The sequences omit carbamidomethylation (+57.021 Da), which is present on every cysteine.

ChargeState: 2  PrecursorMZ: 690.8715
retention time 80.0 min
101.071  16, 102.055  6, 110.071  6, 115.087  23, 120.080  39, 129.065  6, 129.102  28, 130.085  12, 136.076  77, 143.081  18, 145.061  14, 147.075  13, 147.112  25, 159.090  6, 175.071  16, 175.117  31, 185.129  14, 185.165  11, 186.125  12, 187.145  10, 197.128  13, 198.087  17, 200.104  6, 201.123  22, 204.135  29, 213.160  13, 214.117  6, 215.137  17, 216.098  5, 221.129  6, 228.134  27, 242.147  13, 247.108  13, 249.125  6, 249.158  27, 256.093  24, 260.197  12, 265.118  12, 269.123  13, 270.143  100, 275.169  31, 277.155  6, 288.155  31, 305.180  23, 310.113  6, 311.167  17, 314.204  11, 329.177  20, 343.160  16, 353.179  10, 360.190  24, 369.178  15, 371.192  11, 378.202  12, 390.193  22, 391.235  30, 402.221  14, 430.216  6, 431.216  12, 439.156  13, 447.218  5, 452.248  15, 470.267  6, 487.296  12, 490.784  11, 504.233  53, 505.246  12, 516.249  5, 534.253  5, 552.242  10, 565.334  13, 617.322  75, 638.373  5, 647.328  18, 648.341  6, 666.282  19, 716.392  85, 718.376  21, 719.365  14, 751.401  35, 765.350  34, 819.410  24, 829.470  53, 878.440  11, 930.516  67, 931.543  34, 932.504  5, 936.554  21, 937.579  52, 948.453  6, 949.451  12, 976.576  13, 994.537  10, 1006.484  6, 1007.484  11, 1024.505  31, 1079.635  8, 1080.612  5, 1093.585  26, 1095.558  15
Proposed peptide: SSLYTLVINDAGK (almost certain)
Mods: none
Monoisotopic mass: 1379.7296 Da
Error: -0.9 ppm
Explained intensity: 43%
Cleavages seen: 11 of 12
Specificity: one end was not made by the enzyme
Fragment annotation: {"y1-18": 129.102, "y1-17": 130.085, "imm Y": 136.076, "a2": 147.075, "y1": 147.112, "b2": 175.071, "y2-18": 186.125, "y2": 204.135, "b3-18": 270.143, "y3": 275.169, "b3": 288.155, "internal TLV": 314.204, "internal IND": 343.160, "internal LYT-18": 360.190, "internal LYT": 378.202, "y4": 390.193, "y5": 504.233, "b5-18": 534.253, "y6": 617.322, "b6-18": 647.328, "y7": 716.392, "y8": 829.470, "y9": 930.516, "y10": 1093.585}

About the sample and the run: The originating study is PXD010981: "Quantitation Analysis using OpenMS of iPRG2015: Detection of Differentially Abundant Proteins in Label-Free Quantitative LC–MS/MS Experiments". The sample was obtained from Saccharomyces cerevisiae. Yeast tryptic digest (200 ng) spiked with six protein digests; reduced, iodoacetamide-alkylated, trypsin digested; 110 min C18 nanoLC gradient on Easy-nLC 1000; Q Exactive DDA top-10 HCD, profile mode. Experimental condition: strain: S288c (ATCC 204508); material: tryptic digest of whole cells with spiked-in protein digests; spike-in mixture: sample 1. Proteolytic enzyme: trypsin. MS2 spectra: HCD, acquired on Q Exactive.